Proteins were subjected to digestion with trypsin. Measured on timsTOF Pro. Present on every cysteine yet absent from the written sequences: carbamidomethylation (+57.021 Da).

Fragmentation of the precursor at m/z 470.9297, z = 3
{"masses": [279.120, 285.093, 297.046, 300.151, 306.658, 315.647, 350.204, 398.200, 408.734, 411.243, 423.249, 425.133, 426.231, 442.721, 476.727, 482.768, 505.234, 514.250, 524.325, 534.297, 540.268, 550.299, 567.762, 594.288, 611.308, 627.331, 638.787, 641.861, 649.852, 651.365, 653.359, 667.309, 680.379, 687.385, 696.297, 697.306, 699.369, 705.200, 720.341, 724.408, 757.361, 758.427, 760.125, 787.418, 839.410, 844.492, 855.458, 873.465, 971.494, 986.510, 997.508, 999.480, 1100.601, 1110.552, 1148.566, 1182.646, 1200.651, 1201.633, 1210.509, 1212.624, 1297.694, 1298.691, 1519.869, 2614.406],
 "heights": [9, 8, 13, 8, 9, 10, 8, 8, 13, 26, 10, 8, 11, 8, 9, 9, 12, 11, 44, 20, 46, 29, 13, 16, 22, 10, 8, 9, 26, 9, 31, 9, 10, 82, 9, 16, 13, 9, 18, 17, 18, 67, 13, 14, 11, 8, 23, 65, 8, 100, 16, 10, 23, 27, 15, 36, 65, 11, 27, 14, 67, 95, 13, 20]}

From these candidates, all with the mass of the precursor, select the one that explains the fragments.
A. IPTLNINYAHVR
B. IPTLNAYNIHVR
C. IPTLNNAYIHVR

Choice C, IPTLNNAYIHVR.

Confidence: 0.99
Annotated peaks: 411.243 (y3) | 524.325 (y4) | 687.385 (y5) | 758.427 (y6) | 986.510 (y8) | 550.299 (y9^2) | 1200.651 (y10) | 1297.694 (y11) | 653.359 (b6) | 1182.646 (y10-18) | 426.231 (int(PTLN)) | 611.308 (int(PTLNNA)) | 1298.691 (y11 M+1)